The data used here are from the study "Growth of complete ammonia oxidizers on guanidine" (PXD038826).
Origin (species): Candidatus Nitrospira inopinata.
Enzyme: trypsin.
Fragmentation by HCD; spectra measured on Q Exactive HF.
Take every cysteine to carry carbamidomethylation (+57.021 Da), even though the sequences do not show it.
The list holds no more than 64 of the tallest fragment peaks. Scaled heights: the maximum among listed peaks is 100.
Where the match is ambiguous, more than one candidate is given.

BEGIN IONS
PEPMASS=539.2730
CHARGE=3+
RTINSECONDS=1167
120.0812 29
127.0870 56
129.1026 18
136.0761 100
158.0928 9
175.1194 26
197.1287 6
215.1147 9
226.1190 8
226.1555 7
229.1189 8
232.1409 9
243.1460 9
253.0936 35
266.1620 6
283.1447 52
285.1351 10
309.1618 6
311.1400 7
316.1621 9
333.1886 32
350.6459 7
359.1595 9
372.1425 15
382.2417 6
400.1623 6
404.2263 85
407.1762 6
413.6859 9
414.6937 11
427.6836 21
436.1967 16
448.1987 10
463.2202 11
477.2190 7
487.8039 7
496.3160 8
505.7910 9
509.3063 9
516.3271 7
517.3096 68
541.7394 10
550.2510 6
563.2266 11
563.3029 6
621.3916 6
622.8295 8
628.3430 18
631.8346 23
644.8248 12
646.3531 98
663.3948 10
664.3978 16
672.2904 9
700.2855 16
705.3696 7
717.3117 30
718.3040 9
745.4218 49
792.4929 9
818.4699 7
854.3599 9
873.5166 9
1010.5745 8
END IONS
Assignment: (carb)-YFHDHKVEIATGR (0.80)
Neutral mass: 1614.797 Da
Annotation: 120.0812 (imm(F)), 136.0761 (imm(Y)), 158.0928 (y1-NH3), 175.1194 (y1), 215.1147 (y2-NH3), 229.1189 (VE internal), 232.1409 (y2), 253.0936 (HD internal), 266.1620 (HK internal), 285.1351 (FH internal), 316.1621 (y3-NH3), 333.1886 (y3), 400.1623 (FHD internal), 404.2263 (y4), 427.6836 (b6-NH3^2), 436.1967 (b6^2), 477.2190 (b7-NH3^2), 505.7910 (y9^2), 517.3096 (y5), 541.7394 (b8-NH3^2), 550.2510 (b8^2), 563.3029 (y10^2), 622.8295 (y11-H2O^2), 628.3430 (y6-H2O), 631.8346 (y11^2), 646.3531 (y6), 705.3696 (y12^2), 745.4218 (y7), 854.3599 (b6-NH3), 873.5166 (y8), 1010.5745 (y9)